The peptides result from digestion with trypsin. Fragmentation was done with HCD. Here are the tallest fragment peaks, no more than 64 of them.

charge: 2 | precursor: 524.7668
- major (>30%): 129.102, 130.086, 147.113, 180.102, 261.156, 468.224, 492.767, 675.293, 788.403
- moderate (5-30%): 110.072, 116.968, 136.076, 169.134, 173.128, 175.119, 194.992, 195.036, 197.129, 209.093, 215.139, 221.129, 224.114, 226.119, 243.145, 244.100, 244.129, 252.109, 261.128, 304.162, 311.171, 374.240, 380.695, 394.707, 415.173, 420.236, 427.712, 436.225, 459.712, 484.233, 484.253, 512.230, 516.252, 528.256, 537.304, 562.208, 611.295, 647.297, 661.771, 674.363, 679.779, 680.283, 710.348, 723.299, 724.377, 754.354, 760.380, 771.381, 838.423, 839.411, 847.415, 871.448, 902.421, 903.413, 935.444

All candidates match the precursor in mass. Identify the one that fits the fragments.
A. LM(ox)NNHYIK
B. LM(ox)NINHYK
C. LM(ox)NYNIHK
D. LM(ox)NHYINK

LM(ox)NHYINK (D). Counting the matched b and y ions gives 8 for A, 8 for B, 8 for C and 13 for D.

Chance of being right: 0.99
Interpreted peaks: 147.113 -> y1, 261.156 -> y2, 374.240 -> y3, 537.304 -> y4, 674.363 -> y5, 788.403 -> y6, 394.707 -> y6^2+, 935.444 -> y7, 468.224 -> y7^2+, 261.128 -> b2, 512.230 -> b4, 675.293 -> b5, 902.421 -> b7, 129.102 -> y1-H2O, 130.086 -> y1-NH3, 243.145 -> y2-H2O, 244.129 -> y2-NH3, 771.381 -> y6-NH3, 871.448 -> y7-CH4SO, 436.225 -> y7-CH4SO^2+, 459.712 -> y7-NH3^2+, 197.129 -> b2-CH4SO, 311.171 -> b3-CH4SO, 611.295 -> b5-CH4SO, 724.377 -> b6-CH4SO, 838.423 -> b7-CH4SO, 484.233 -> a4, 647.297 -> a5, 492.767 -> parent-CH4SO^2+, 516.252 -> parent-NH3^2+, 415.173 -> internal NHY, 528.256 -> internal NHYI, 562.208 -> internal M(ox)NHY, 110.072 -> imm(H), 136.076 -> imm(Y)